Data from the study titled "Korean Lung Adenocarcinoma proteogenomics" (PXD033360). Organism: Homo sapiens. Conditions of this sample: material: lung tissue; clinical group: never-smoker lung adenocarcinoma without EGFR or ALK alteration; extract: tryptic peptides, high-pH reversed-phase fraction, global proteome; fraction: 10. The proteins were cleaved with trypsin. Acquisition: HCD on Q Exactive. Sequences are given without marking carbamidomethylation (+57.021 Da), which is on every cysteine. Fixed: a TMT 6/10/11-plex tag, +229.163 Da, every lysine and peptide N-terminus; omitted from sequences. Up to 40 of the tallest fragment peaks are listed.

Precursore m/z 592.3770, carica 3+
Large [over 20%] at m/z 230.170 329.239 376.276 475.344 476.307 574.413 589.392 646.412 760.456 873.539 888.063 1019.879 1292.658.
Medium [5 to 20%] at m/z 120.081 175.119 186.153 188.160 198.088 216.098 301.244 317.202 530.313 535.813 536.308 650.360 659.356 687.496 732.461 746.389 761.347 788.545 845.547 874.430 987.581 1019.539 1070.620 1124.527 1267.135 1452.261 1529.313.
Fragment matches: 376.276 -> y1; 475.344 -> y2; 574.413 -> y3; 687.496 -> y4; 788.545 -> y5; 329.239 -> b1; 476.307 -> b2; 589.392 -> b3; 646.412 -> b4; 760.456 -> b5; 873.539 -> b6; 987.581 -> b7; 1070.620 -> b8-H2O; 301.244 -> a1; 732.461 -> a5; 845.547 -> a6; 888.063 -> prec(2+); 198.088 -> internal NT-H2O; 216.098 -> internal NT; 120.081 -> imm(F); 230.170 -> tag ion
Candidate peptides:
1. VFIGNLNTLVVK, 0.99
Molecular formula: C78[13C]8H145N17[15N]2O20
Precursor error: -1.7 ppm
Neutral mass: 1774.109 Da